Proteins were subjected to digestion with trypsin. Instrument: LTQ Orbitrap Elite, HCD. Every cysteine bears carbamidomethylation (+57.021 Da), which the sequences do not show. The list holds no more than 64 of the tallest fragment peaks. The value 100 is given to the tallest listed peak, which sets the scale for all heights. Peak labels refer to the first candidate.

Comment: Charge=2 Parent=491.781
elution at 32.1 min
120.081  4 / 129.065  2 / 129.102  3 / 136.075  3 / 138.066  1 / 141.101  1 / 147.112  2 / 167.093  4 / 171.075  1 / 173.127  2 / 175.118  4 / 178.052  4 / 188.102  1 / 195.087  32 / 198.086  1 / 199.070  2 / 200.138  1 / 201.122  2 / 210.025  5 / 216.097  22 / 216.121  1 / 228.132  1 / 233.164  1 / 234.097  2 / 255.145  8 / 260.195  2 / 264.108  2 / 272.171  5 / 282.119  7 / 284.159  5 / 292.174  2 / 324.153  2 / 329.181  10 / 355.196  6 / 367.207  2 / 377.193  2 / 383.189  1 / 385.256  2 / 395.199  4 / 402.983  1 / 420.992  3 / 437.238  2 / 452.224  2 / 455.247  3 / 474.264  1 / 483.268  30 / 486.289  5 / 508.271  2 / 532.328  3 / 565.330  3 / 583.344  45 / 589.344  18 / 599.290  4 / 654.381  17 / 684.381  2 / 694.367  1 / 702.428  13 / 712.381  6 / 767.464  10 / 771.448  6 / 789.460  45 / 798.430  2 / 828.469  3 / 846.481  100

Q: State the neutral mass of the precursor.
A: Evaluating 2 × (m/z − 1.00728) gives 981.547 Da.

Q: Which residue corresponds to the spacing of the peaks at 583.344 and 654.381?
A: The observed gap, 71.037, agrees with the residue mass of alanine (A), 71.037.

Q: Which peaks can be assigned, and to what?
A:
147.112: y1 +K
260.195: y2 +L
486.289: y4 +PE
583.344: y5 +P
292.174: y5²⁺
654.381: y6 +A
767.464: y7 +L
216.097: b2 +TN
329.181: b3 +L
129.102: y1-H2O
565.330: y5-H2O
198.086: b2-H2O
199.070: b2-NH3
383.189: b4-NH3
188.102: a2
483.268: prec-NH3²⁺
324.153: int(PPE)
437.238: int(PPEL)

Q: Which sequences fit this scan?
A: TNLAPPELK
Estimated confidence: confident, 99%
Likely interfering peptide: HGSLGFLPR/2 at m/z 492.27, with y1 175.118, b2 195.087, y2 272.171, b3 282.119, y3 385.256, b4 395.199, b5 452.224, y5 589.344, b6 599.290, y6 702.428, y7 789.460, y8 846.481